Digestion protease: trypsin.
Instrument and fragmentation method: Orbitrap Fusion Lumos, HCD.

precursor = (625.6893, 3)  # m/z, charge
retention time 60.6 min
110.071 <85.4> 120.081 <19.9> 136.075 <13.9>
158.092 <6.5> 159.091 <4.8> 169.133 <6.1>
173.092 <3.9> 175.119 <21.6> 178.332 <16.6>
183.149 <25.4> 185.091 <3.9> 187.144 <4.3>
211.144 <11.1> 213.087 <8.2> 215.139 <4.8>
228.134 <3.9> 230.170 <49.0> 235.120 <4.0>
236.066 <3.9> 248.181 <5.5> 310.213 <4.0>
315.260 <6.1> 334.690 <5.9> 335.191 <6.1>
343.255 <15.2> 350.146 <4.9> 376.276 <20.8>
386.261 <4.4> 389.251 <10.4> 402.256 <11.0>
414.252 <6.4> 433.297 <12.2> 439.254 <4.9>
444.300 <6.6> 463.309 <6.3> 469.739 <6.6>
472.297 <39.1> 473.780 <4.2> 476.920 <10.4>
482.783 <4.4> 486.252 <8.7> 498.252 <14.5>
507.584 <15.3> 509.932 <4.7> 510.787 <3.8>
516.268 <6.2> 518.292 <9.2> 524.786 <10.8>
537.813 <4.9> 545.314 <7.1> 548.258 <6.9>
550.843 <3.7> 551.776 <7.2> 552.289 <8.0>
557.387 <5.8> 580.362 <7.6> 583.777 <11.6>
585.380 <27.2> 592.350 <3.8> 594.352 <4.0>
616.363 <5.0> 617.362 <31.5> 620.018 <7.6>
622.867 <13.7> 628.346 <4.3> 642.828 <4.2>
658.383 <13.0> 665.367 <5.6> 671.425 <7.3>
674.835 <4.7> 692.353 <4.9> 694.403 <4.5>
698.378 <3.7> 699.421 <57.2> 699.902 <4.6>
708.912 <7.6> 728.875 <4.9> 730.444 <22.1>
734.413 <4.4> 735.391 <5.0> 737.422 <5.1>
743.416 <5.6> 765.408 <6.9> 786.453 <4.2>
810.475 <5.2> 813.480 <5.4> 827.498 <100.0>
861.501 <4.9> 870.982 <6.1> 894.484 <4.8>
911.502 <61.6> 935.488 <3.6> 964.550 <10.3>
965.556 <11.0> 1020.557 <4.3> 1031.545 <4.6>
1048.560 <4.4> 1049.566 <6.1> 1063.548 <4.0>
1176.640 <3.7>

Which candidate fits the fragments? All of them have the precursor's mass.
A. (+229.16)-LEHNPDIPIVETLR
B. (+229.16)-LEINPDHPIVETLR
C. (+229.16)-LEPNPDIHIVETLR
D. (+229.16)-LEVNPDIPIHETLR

B - (+229.16)-LEINPDHPIVETLR. Count the b and y ions that match: 12 for A, 17 for B, 7 for C and 5 for D.

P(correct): 0.99
Peak labels: {"110.071": "imm. H", "158.092": "y1-NH3", "175.119": "y1", "183.149": "internal-PI-CO", "185.091": "internal-PD-CO", "187.144": "internal-TL-CO", "211.144": "internal-PI", "213.087": "internal-PD", "215.139": "internal-TL", "228.134": "internal-IN", "230.170": "intact tag", "235.120": "internal-HP", "310.213": "internal-PIV", "315.260": "a1", "343.255": "b1", "350.146": "internal-PDH", "389.251": "y3", "414.252": "y7++", "439.254": "internal-PIVE", "444.300": "a2", "472.297": "b2", "473.780": "y8-H2O++", "482.783": "y8++", "516.268": "b7-NH3++", "518.292": "y4", "524.786": "b7++", "557.387": "a3", "585.380": "b3", "617.362": "y5", "620.018": "p-NH3+++", "671.425": "a4", "699.421": "b4", "730.444": "y6", "735.391": "b11-NH3++", "810.475": "y7-NH3", "827.498": "y7", "894.484": "b6-NH3", "911.502": "b6", "964.550": "y8", "965.556": "y8 isotope", "1048.560": "b7", "1176.640": "y10"}